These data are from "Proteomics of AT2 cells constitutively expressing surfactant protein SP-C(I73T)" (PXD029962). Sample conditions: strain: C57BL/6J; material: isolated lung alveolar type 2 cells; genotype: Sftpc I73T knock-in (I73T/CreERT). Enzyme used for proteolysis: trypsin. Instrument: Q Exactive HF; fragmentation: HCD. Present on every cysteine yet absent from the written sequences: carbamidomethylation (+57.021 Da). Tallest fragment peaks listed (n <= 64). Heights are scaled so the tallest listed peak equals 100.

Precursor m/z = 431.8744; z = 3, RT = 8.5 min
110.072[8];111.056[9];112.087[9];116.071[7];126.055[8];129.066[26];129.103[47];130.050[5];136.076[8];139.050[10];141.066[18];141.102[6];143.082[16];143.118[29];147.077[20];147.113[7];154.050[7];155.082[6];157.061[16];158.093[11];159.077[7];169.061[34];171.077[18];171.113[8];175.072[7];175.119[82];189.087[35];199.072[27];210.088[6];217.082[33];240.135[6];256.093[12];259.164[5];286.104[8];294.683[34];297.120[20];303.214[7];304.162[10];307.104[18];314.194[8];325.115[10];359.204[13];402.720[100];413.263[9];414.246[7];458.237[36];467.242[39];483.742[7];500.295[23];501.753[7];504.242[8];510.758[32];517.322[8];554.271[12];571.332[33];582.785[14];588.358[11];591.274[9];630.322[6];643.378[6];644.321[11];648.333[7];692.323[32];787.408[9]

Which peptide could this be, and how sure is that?
EGSSESEASVRR
Reliability: very strong

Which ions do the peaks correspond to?
112.09 → imm R-NH3
147.08 → SS-CO internal
157.06 → SS-H2O internal
158.09 → y1-NH3
159.08 → a2
169.06 → b2-H2O
175.07 → SS internal
175.12 → y1
189.09 → SE-CO internal
199.07 → SE-H2O internal
217.08 → SE internal
256.09 → b3-H2O
259.16 → y4(2+)
294.68 → y5(2+)
314.19 → y2-NH3
359.20 → y6(2+)
402.72 → y7(2+)
413.26 → y3-NH3
414.25 → ASVR internal
458.24 → y8-H2O(2+)
467.24 → y8(2+)
500.30 → y4-NH3
501.75 → y9-H2O(2+)
510.76 → y9(2+)
517.32 → y4
554.27 → y10(2+)
571.33 → y5-NH3
582.79 → y11(2+)
588.36 → y5
787.41 → y7-NH3

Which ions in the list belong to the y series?
y1, y4, y5, y6, y7, y8, y9, y10 and y11.

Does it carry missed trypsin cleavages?
Missed cleavages: 1; C-terminal to R11.

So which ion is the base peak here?
m/z 402.720 is assigned as y7(2+), that is, the last 7 residues (SEASVRR), charge 2+.

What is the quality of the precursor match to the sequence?
The theoretical value, m/z 431.8725, yields a relative error of +4.4 ppm.